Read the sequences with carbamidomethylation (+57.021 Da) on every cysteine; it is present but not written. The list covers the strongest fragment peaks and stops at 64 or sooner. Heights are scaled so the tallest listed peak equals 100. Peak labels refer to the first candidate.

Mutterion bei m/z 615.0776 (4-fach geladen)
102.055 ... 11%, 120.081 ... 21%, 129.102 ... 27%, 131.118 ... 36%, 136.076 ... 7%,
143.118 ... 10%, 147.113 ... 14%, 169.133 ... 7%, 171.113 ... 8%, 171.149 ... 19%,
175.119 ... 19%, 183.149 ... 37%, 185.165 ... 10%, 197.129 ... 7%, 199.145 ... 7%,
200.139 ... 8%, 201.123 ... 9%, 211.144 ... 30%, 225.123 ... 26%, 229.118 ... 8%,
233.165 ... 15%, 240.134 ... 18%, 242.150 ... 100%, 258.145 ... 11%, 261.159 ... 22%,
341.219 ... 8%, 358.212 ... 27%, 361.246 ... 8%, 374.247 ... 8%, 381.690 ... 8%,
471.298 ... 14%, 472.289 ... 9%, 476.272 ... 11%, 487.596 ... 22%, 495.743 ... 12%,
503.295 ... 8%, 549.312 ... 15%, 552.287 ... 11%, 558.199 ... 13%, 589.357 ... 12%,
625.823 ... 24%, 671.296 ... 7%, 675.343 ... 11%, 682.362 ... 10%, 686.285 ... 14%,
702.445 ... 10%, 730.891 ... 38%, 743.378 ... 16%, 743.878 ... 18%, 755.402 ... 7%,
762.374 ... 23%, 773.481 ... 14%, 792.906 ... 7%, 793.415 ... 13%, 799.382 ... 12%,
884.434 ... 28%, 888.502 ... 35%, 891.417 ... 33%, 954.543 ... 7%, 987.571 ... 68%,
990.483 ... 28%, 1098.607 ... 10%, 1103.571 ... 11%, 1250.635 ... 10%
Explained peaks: y1 +R = 175.119, y3 +AK = 374.247, y4 +E = 503.295, y6 +GD = 675.343, y7 +S = 762.374, y7 2+ = 381.690, y8 +E = 891.417, y9 +V = 990.483, y9 2+ = 495.743, y10 +L = 1103.571, y10 2+ = 552.287, y11 +F = 1250.635, y11 2+ = 625.823, y12 2+ +L = 682.362, y13 2+ +P = 730.891, y13 3+ = 487.596, b2 +VV = 199.145, b7 = 755.402, b8 +E = 884.434, a2 = 171.149, PLF internal = 358.212, LPLF internal = 471.298, imm. E = 102.055, imm. F = 120.081
Best hit: VVKPSDEELPLFLVESGDEAKR
Match confidence: secure, 99%
Alternative assignments: -
Modified residues: none | Calculated monoisotopic mass: 2456.2799 Da | Mass error: +0.6 ppm | Explained intensity: 36% | Source protein: Ubiquitin D (UBD, O15205) | Residues: 80-101 | Residues whose order the peaks leave open: K3-E7, G17-D18, A20-K21
Further peaks fit a co-eluting peptide: LQVDALIDTIK (2+, m/z 614.86): y1 = 147.113, b2 = 242.150, b3 = 341.219, y3 = 361.246, y4 = 476.272, y5 = 589.357, y7 = 773.481, y8 = 888.502, y9 = 987.571

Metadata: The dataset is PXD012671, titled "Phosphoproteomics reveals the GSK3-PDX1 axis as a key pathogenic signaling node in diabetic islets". The study's record names Homo sapiens and Mus musculus. Recorded for this sample: material: pancreatic islets. The sample was digested using trypsin. Recorded with HCD fragmentation (instrument: Q Exactive).